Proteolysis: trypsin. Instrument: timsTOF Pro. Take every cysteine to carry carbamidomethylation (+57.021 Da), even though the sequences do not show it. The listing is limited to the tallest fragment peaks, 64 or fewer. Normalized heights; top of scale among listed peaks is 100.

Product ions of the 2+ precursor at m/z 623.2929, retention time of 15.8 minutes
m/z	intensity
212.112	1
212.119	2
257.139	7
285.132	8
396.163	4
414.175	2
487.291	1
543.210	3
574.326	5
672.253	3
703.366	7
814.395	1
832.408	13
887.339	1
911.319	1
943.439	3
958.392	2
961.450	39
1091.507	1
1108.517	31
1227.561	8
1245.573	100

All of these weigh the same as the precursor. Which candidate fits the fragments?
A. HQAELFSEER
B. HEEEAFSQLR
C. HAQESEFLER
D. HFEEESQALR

D (HFEEESQALR).

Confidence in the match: 99%
Annotation:
mz,ion
257.139,a2
285.132,b2
396.163,b3-H2O
414.175,b3
487.291,y4
543.210,b4
574.326,y5
672.253,b5
703.366,y6
814.395,y7-H2O
832.408,y7
887.339,b7
943.439,y8-H2O
958.392,b8
961.450,y8
1091.507,y9-NH3
1108.517,y9
1245.573,prec